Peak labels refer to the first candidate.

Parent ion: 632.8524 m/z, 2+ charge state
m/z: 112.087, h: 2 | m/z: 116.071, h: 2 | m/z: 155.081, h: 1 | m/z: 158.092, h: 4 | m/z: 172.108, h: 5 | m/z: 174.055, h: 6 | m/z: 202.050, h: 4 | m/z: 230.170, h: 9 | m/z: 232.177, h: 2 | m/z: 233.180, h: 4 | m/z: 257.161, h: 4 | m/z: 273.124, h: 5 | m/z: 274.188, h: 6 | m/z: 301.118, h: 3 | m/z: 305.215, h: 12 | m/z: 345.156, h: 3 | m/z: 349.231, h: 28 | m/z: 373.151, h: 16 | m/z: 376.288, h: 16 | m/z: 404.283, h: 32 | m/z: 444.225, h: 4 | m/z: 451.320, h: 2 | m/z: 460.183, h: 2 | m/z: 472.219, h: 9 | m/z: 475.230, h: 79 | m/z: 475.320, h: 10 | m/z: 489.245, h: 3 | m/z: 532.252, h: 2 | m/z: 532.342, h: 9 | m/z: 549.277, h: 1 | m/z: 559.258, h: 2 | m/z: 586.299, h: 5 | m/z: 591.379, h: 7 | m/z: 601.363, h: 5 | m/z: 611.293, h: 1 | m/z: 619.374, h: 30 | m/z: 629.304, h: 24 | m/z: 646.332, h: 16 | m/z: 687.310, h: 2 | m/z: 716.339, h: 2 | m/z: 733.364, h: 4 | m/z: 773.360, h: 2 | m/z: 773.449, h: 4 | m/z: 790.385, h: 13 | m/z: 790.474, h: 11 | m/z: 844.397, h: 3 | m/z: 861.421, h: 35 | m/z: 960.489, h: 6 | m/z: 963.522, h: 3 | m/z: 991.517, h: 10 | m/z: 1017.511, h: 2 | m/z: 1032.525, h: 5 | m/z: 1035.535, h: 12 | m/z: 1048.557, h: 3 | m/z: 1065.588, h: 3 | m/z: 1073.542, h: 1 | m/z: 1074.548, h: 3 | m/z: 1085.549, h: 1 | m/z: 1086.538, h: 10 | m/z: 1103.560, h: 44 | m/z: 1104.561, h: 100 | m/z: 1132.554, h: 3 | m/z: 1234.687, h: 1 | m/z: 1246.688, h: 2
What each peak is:
ion	m/z
y2	274.188
y4	549.277
y5	646.332
y6	733.364
y7	790.385
y8	861.421
b1	404.283
b2	475.320
b3	532.342
b4	619.374
b6	773.449
b7	991.517
y1-NH3	158.092
y2-NH3	257.161
y3-NH3	475.230
y4-NH3	532.252
y5-NH3	629.304
y6-NH3	716.339
y7-NH3	773.360
y8-NH3	844.397
b4-H2O	601.363
a1	376.288
a4	591.379
a7	963.522
internal PG	155.081
internal PGW(+31.99)	373.151
internal SPGW(+31.99)	460.183
internal PGW(+31.99)V	472.219
immonium R-NH3	112.087
cleaved tag	305.215
Peptide: (+304.21)-VAGSPGW(+31.99)VR
Chance of being right: 0.90
Modifications: a TMTpro tag on the N-terminus and dioxidation on W7 | Mass error: +0.5 ppm | Share of listed intensity explained: 55% | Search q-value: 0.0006 | Protein: Amino acid transporter heavy chain SLC3A2 (Slc3a2, P10852) | Protein positions: 65-73 | Organism: Mus musculus

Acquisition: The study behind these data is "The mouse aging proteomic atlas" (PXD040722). The sample was sourced from Mus musculus. Proteomic atlas of aging across eight mouse tissues (aorta, brain, heart, kidney, liver, lung, gastrocnemius muscle, abdominal skin) from male mice aged 6, 15, 24 and 30 months, with 4 biological replicates per age. Whole-tissue lysates and, for five tissues, a low-soluble protein-enriched fraction were analysed with TMT16plex labelling, so each multiplexed run combines all ages. Protein cleavage by trypsin. The mass spectrometer used for acquisition was Orbitrap Fusion Lumos.